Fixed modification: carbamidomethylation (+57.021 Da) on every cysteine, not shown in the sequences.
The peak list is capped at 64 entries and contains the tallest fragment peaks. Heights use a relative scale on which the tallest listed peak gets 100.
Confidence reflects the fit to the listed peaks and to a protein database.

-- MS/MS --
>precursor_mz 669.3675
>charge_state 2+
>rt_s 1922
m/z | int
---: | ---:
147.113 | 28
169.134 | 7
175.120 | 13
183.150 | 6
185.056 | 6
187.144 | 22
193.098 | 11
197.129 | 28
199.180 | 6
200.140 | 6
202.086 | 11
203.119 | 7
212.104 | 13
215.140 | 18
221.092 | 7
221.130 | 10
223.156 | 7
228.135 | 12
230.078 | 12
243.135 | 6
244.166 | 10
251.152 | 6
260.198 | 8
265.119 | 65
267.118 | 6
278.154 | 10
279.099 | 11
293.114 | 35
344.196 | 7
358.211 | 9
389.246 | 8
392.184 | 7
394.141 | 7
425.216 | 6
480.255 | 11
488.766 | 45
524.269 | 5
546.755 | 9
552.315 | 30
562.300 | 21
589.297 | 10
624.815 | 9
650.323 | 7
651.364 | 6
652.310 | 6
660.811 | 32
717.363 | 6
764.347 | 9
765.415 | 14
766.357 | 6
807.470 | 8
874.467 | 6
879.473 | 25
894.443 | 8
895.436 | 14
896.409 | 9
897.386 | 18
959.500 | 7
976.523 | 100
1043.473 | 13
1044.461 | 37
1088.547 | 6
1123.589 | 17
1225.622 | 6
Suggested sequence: LTFPNNVYLTR 99%
Elemental formula: C62H96N16O17 | Monoisotopic mass: 1336.7139 Da | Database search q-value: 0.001 | Observed mass: 1336.720 Da
Fragment ions:
175.120 y1
187.144 a2
197.129 b2-H2O
215.140 b2
344.196 b3-H2O
425.216 int. PNNV
480.255 y8-NH3^2+
488.766 y8^2+
552.315 y4
562.300 y9^2+
879.473 y7
959.500 y8-NH3
976.523 y8
1123.589 y9

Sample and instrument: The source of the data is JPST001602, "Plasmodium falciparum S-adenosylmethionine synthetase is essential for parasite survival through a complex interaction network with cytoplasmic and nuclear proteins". The sample: organism: Plasmodium falciparum; strain: NF54; extract: streptavidin pull-down of biotinylated proteins; method: nanoLC-MS/MS Orbitrap Exploris 480 DDA positive mode. Protease for the digest: trypsin. Fragmentation used: HCD.